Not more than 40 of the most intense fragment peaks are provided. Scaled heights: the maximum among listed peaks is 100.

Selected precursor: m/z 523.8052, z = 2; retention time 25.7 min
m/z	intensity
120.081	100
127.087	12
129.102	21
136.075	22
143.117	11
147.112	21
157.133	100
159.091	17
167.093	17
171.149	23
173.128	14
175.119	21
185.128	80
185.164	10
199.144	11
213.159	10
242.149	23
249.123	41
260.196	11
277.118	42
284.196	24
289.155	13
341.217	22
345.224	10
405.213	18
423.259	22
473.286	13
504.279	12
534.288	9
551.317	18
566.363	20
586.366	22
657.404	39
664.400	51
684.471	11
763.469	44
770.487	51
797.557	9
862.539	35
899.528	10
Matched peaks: no assignments
Possible identities: unknown
Neutral mass: 1045.596 Da

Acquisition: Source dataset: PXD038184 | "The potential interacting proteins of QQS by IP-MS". The biological material was derived from Arabidopsis thaliana. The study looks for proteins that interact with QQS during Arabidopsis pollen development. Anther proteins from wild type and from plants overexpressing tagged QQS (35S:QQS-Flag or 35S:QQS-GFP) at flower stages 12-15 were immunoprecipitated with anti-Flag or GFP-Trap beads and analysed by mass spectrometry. The sample: material: anthers; time: flower stage 12-15; extract: immunoprecipitate. The enzyme used for digestion was trypsin. Fragment spectra were generated by HCD and measured on LTQ.